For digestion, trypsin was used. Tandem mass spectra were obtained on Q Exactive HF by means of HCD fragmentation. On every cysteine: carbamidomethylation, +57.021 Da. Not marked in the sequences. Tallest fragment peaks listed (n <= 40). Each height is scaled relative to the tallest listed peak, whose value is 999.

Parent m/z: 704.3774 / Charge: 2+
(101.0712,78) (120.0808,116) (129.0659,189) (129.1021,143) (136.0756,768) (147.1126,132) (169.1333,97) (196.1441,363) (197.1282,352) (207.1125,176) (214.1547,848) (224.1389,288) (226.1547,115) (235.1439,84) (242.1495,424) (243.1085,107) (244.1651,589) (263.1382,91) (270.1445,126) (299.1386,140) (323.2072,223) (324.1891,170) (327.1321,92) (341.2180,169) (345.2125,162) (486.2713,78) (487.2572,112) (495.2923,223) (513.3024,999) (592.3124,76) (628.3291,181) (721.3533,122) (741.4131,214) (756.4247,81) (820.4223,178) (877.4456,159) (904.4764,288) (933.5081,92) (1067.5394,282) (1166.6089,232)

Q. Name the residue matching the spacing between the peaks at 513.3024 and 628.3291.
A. Gap of 115.0267 observed, consistent with residue mass 115.0269 for aspartate (D).

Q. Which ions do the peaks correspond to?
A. 101.0712 (a1), 129.1021 (y1-18), 136.0756 (imm Y), 147.1126 (y1), 214.1547 (a2), 224.1389 (b2-18), 226.1547 (y2-18), 235.1439 (internal VY-28), 242.1495 (b2), 244.1651 (y2), 263.1382 (internal VY), 270.1445 (internal PAT), 299.1386 (internal YY-28), 323.2072 (b3-18), 324.1891 (b3-17), 327.1321 (internal YY), 341.2180 (b3), 345.2125 (y3), 486.2713 (b4-18), 487.2572 (b4-17), 495.2923 (y5-18), 513.3024 (y5), 628.3291 (y6), 741.4131 (y7), 877.4456 (b7-18), 904.4764 (y8), 1067.5394 (y9), 1166.6089 (y10)

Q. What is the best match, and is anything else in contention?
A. QIVYYIDPATPK
How sure: 99%
Likely interfering peptide: AYNQLVELAM[Oxidation]NK, charge 2, m/z 705.36; its peaks: 592.3124 (y5), 721.3533 (y6), 820.4223 (y7), 933.5081 (y8)